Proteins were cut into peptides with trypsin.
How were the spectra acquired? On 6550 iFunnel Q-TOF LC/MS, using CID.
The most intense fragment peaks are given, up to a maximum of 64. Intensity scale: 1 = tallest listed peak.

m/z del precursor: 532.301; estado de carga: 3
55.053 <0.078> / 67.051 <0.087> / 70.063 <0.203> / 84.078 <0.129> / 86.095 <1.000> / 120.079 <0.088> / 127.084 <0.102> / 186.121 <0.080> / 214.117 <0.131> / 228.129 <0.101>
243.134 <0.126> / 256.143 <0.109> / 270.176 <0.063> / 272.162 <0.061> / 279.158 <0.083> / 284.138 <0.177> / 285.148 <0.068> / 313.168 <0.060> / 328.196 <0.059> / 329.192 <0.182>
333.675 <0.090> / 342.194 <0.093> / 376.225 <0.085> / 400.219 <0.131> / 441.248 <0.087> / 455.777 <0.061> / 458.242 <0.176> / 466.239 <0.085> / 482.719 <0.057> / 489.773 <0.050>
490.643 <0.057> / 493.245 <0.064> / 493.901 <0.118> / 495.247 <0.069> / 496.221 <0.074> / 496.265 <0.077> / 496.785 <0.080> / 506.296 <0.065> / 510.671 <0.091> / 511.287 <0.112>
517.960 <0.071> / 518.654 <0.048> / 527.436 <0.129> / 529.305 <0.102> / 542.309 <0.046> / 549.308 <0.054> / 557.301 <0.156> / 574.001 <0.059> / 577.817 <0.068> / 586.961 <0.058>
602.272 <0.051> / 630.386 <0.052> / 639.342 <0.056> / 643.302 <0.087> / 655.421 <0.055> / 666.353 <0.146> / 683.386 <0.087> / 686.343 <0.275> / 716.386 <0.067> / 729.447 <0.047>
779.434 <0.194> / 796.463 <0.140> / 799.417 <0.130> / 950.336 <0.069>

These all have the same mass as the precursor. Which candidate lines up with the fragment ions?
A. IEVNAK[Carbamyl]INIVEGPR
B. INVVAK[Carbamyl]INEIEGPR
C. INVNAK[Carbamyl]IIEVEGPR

Final answer: C, INVNAK[Carbamyl]IIEVEGPR.

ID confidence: 90%
Assigned peaks:
329.19  y3
458.24  y4
557.30  y5
279.16  y5(2+)
686.34  y6
799.42  y7
400.22  y7(2+)
542.31  y9(2+)
441.25  b4
683.39  b6
342.19  b6(2+)
796.46  b7
495.25  b5-NH3
666.35  b6-NH3
779.43  b7-NH3
511.29  b9-NH3(2+)
186.12  NV-CO internal
214.12  NV internal
243.13  IE internal
70.06  immonium P
86.10  immonium L/I